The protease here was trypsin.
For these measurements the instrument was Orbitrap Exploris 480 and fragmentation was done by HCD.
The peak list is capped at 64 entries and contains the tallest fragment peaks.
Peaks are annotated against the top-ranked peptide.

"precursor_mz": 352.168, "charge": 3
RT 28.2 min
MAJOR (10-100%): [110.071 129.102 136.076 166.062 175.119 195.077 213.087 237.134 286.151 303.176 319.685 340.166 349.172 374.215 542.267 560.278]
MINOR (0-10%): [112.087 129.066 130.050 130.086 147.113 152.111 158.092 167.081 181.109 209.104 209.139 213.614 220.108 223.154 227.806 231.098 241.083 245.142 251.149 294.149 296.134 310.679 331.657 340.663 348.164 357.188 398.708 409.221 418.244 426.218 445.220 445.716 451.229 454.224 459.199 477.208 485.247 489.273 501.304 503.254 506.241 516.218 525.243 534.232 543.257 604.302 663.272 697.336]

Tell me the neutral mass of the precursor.
The expression (m/z − 1.00728) × 3 evaluates to 1053.482 Da.

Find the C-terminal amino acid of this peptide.
R = arginine.

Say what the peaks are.
y1 +R 175.119, y2 +Q 303.176, y3 +A 374.215, y4 +E 503.254, y5 +G 560.278, y6 +H 697.336, y6++ 349.172, y7++ +V 398.708, y1-NH3 158.092, y2-NH3 286.151, y3-NH3 357.188, y4-H2O 485.247, y5-H2O 542.267, y5-NH3 543.257, y6-H2O++ 340.166, y8-H2O++ 454.224, b2-H2O 241.083, b4-H2O 477.208, b5-H2O 534.232, b6-H2O 663.272, a2 231.098, internal VH-CO 209.139, internal VH 237.134, Imm-H 110.071, Imm-R-NH3 112.087

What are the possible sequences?
1. EEVHGEAQR	99%

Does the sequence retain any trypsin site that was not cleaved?
Missed sites: 0.

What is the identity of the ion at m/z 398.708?
It is y7++ at m/z 398.708: the last 7 residues (VHGEAQR), charge 2+.

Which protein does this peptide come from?
Proteasome adapter and scaffold protein ECM29 (Ecpas, Q6PDI5), residues 523 to 531.

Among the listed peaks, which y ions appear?
y1, y2, y3, y4, y5, y6 and y7.